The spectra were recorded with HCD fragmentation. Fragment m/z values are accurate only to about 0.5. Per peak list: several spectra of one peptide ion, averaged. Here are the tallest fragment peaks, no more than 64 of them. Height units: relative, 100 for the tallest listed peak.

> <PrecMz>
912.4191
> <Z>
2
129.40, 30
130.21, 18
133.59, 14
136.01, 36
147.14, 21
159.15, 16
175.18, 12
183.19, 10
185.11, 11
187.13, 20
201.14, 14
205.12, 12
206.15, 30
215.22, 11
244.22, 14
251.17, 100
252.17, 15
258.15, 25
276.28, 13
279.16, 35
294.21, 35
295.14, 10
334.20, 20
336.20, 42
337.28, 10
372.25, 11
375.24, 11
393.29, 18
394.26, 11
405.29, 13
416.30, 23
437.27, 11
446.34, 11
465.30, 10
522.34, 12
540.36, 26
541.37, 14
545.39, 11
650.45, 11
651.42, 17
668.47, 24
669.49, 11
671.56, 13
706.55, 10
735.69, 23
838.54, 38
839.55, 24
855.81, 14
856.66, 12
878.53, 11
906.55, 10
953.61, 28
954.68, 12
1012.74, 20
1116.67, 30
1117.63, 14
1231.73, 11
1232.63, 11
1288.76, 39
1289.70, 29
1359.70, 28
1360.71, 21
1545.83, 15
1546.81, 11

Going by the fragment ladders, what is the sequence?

The precursor sits at m/z 912.4191 with charge 2+, so the neutral mass is 1822.824 Da.

With water plus a proton (19.018) as the starting point, the y ladder from the C-terminus reads:
y1 147.14: +128.12 = K/Q
y2 294.21: +147.07 = F
y3 393.29: +99.08 = V
y4 540.36: +147.07 = F
y5 668.47: +128.11 = K/Q
y7 838.54: +170.07 = a gap that could be A + V, or G + L/I
y8 953.61: +115.07 = D
y9 1116.67: +163.06 = Y
y10 1231.73: +115.06 = D
y11 1288.76: +57.03 = G
y12 1359.70: +70.94 = A
y? 1545.83: +186.13 = a gap that could be W, or A + D, or E + G, or S + V
From the last y ion to the whole peptide (MH+): 278.00 = a gap that could be D + Y, or F + M, or M + M(+15.99)

b series (read from the N-terminus; start 1.007, a proton):
b2 279.16: +278.15 = a gap that could be D + Y, or F + M, or M + M(+15.99)
b3 336.20: +57.04 = G
b4 465.30: +129.10 = E

From these steps alone: [gap 278.15]GEAGDYD[gap 170.07](K/Q)FVF(K/Q).

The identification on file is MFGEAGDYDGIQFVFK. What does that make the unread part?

Gap 278.15 -> MF (278.109)
Gap 170.07 -> GI (170.106)
Its calculated mass is 1822.824 Da, and the precursor gives 1822.824.

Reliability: 99%
Fragment assignments: y1 +K (147.14); y2 +F (294.21); y3 +V (393.29); y4 +F (540.36); y5 +Q (668.47); y7 +GI (838.54); y8 +D (953.61); y9 +Y (1116.67); y10 +D (1231.73); y11 +G (1288.76); y12 +A (1359.70); y14 +GE (1545.83); b2 +MF (279.16); b3 +G (336.20); b4 +E (465.30); y2-H2O (276.28); y3-H2O (375.24); y4-H2O (522.34); y5-H2O (650.45); y5-NH3 (651.42); y12-H2O²⁺ (671.56); a2 (251.17); a4 (437.27); immonium Y (136.01); y5+i (669.49); y7+i (839.55); y8+i (954.68); y9+i (1117.63); y11+i (1289.70); y12+i (1360.71); y14+i (1546.81)